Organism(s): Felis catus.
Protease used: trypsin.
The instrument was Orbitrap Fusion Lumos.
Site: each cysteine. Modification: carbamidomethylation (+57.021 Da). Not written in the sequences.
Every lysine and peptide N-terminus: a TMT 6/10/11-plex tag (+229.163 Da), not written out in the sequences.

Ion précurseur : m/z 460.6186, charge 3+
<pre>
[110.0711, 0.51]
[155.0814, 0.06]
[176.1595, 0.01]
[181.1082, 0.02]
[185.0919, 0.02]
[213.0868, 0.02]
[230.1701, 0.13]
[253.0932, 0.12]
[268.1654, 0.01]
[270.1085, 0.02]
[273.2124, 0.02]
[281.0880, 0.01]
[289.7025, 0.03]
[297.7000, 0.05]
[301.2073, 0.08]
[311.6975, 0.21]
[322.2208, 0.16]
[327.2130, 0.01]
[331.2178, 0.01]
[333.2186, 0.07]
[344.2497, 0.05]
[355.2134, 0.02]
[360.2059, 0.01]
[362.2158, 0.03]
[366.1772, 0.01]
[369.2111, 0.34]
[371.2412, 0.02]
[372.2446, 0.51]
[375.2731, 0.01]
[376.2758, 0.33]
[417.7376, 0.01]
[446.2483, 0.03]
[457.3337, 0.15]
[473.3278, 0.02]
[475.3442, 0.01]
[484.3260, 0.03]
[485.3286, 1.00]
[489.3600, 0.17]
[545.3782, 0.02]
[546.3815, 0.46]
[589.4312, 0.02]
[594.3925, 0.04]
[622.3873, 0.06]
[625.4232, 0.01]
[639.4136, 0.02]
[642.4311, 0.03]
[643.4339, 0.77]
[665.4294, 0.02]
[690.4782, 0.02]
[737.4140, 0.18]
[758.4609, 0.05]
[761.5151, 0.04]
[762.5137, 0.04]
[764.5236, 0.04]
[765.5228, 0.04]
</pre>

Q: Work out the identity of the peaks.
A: 485.3286 = b(3), 643.4339 = y(4), 372.2446 = b(2), 110.0711 = Imm-H, 546.3815 = y(3), 369.2111 = b(5)++, 376.2758 = y(1), 311.6975 = b(4)++, 737.4140 = b(5), 489.3600 = y(2), 322.2208 = y(4)++, 457.3337 = a(3), 230.1701 = whole tag, 253.0932 = internal HD, 301.2073 = b(1), 622.3873 = b(4), 155.0814 = internal PG, 344.2497 = a(2), 758.4609 = y(5), 594.3925 = a(4), 446.2483 = b(7)++, 270.1085 = internal DPG, 185.0919 = internal DP-CO, 273.2124 = a(1), 213.0868 = internal DP, 366.1772 = internal IHD, 417.7376 = b(6)++, 625.4232 = y(4)-H2O, 360.2059 = b(5)-H2O++, 268.1654 = internal PGL

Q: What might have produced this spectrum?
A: AAIHDPGLK (confidence 0.99)

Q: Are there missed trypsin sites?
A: No.

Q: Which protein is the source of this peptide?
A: Carbonic anhydrase (CA2, A0ABI7XXQ5), residues 40 to 48.

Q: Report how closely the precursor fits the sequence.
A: The calculated m/z equals 460.6186; accordingly, the error equals +0.1 ppm.